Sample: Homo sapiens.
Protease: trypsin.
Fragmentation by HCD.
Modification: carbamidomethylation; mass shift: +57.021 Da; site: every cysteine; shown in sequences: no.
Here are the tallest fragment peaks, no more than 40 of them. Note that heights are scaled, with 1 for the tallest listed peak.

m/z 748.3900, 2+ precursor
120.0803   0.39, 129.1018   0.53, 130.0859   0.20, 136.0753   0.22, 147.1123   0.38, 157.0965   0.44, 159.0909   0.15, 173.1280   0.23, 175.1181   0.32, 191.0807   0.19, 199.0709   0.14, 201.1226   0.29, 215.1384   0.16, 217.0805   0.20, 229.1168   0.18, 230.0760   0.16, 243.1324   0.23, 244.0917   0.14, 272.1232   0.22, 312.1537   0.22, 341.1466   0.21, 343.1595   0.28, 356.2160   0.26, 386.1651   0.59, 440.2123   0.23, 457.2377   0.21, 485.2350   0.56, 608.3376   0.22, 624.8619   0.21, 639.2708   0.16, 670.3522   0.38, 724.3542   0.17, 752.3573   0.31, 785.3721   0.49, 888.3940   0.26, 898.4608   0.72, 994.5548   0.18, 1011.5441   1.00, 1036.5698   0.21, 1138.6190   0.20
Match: (+43.01)-LDNVLLDSEGHIK
Confidence: 0.99
Alternative assignments: -
Calculated mass: 1494.7678 Da
Matched intensity: 56%
Bonds covered: 8 of 12
Ions assigned: y9 1011.5441, y8 898.4608, b3 386.1651, b4 485.2350, a1 129.1018, y7 785.3721, b1 157.0965, y6 670.3522, y1 147.1123, internal LD-CO 201.1226, b2 272.1232, a4 457.2377, internal SE 217.0805, y1-NH3 130.0859, internal LD 229.1168, internal DN 230.0760, internal SE-H2O 199.0709